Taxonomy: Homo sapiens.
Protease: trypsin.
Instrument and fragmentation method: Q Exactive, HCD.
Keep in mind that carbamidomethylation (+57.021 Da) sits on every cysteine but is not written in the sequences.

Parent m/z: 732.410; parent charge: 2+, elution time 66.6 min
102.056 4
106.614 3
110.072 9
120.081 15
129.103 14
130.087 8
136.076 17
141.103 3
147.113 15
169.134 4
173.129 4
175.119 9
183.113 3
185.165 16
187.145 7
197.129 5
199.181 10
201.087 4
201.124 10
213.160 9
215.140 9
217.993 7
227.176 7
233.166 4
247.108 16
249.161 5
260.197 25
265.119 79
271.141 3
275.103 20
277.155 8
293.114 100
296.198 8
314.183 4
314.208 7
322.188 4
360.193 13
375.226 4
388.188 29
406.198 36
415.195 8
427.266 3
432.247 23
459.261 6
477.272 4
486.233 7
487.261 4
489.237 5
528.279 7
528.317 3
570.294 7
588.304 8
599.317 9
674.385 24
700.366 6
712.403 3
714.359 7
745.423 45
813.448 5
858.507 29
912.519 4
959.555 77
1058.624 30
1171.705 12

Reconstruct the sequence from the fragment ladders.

Precursor (2+) at m/z 732.410: neutral mass 1462.805 Da.

y series, reading in from the C-terminus, initial value water plus a proton (19.018):
y1 147.113: +128.095 = K
y2 260.197: +113.084 = L/I
y3 375.226: +115.029 = D
y4 432.247: +57.021 = G
y 674.385: +242.138 = a gap that fits E + L/I, or K + N (order open)
y 745.423: +71.038 = A
y 858.507: +113.084 = L/I
y 959.555: +101.048 = T
y 1058.624: +99.069 = V
y 1171.705: +113.081 = L/I
The whole peptide (MH+) lies 292.11 above the last y ion, matching a gap that fits E + Y (order open)

The b-ion series, read from the N-terminus, with a start of 1.007 (one proton):
b2 293.114: +292.107 = a gap that fits E + Y (order open)
b3 406.198: +113.084 = L/I

That gives [gap 292.107]LVTLA[gap 242.138]GDLK; these steps do not settle the rest. Mass does not tell L from I, so L stands for either.

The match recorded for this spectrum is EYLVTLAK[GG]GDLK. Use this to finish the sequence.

EY accounts for the 292.107 gap (calc. 292.106).
K[GG] accounts for the 242.138 gap (calc. 242.138).
Peptide mass: 1462.803 Da (calculated).

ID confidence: 0.99
Peak labels:
| m/z | ion |
|---|---|
| 102.056 | a1 |
| 129.103 | y1-H2O |
| 130.087 | y1-NH3 |
| 136.076 | Imm-Y |
| 147.113 | y1 |
| 173.129 | internal VT-CO |
| 183.113 | internal VT-H2O |
| 185.165 | internal LV-CO |
| 187.145 | internal TL-CO |
| 197.129 | internal TL-H2O |
| 201.124 | internal VT |
| 213.160 | internal LV |
| 215.140 | internal TL |
| 249.161 | internal YL-CO |
| 260.197 | y2 |
| 265.119 | a2 |
| 275.103 | b2-H2O |
| 277.155 | internal YL |
| 293.114 | b2 |
| 296.198 | internal LVT-H2O |
| 314.183 | internal AK[GG] |
| 314.208 | internal LVT |
| 375.226 | y3 |
| 388.188 | b3-H2O |
| 406.198 | b3 |
| 415.195 | internal K[GG]GD |
| 427.266 | internal LAK[GG] |
| 432.247 | y4 |
| 477.272 | internal YLVT |
| 486.233 | internal AK[GG]GD |
| 487.261 | b4-H2O |
| 528.279 | internal K[GG]GDL |
| 528.317 | internal TLAK[GG] |
| 588.304 | b5-H2O |
| 674.385 | y5 |
| 745.423 | y6 |
| 858.507 | y7 |
| 959.555 | y8 |
| 1058.624 | y9 |
| 1171.705 | y10 |